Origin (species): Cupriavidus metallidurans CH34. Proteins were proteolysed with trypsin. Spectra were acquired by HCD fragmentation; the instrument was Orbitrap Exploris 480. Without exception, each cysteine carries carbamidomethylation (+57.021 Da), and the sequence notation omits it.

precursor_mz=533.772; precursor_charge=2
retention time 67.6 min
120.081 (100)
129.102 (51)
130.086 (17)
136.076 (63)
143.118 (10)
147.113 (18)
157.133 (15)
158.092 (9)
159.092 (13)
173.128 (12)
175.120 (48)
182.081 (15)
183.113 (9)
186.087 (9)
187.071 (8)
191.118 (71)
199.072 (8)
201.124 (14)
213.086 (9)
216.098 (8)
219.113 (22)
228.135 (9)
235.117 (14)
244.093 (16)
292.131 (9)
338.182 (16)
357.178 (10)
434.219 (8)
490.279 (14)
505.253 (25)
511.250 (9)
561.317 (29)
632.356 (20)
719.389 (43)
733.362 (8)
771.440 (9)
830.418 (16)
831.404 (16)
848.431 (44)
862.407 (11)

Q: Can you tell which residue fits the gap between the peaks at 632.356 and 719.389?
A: The spacing comes out at 87.033. That corresponds to serine (S), residue mass 87.032.

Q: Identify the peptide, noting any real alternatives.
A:
1) AFESAAALMR - 99%

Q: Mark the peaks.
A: {"120.081": "imm(F)", "158.092": "y1-NH3", "175.120": "y1", "191.118": "a2", "219.113": "b2", "490.279": "y4", "561.317": "y5", "632.356": "y6", "719.389": "y7", "830.418": "y8-H2O", "831.404": "y8-NH3", "848.431": "y8"}

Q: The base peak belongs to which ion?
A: Ion imm(F) is the peak at m/z 120.081: the immonium ion of phenylalanine.

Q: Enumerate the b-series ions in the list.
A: b2.